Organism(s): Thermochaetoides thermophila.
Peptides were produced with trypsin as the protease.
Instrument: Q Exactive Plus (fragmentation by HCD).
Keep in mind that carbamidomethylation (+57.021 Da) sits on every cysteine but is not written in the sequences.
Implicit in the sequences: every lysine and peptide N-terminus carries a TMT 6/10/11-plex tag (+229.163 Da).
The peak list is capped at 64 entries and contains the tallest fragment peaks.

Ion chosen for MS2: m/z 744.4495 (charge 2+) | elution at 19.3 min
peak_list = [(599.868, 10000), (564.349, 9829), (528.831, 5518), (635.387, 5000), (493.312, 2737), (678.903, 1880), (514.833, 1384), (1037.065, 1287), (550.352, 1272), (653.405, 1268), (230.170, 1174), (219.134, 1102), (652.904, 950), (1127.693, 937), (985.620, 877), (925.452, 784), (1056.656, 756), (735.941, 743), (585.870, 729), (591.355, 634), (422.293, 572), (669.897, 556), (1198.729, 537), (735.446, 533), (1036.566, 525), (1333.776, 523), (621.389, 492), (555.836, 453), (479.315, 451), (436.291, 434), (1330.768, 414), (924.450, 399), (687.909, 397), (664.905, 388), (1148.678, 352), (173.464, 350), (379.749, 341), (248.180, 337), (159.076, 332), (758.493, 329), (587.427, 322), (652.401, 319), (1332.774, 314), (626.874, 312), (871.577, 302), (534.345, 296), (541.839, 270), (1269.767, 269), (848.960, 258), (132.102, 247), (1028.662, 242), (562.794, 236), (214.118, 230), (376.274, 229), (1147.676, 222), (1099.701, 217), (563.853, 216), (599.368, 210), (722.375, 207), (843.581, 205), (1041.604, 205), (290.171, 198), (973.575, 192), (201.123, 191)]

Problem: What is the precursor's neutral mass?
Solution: Take the m/z, subtract 1.00728, multiply what remains by 2, and you get 1486.884 Da.

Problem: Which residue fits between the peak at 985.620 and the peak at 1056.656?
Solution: The step is 71.036; alanine (A) has residue mass 71.037 and matches it.

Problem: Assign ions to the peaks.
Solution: {"132.102": "y1+", "219.134": "y2+", "290.171": "y3+", "587.427": "b1+", "758.493": "b3+", "871.577": "b4+", "985.620": "b5+", "493.312": "b5++", "1056.656": "b6+", "528.831": "b6++", "1127.693": "b7+", "564.349": "b7++", "1198.729": "b8+", "599.868": "b8++", "1269.767": "b9+", "635.387": "b9++", "678.903": "b10++", "201.123": "y2-H2O+", "555.836": "b7-NH3++", "591.355": "b8-NH3++", "626.874": "b9-NH3++", "669.897": "b10-H2O++", "843.581": "a4+", "1028.662": "a6+", "1099.701": "a7+", "735.446": "precursor-H2O++", "735.941": "precursor-NH3++", "159.076": "int AS", "214.118": "int AAA", "230.170": "cleaved tag"}

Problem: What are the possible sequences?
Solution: KGNLNAAAASL [confident]

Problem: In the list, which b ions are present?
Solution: b1, b3, b4, b5, b6, b7, b8, b9 and b10.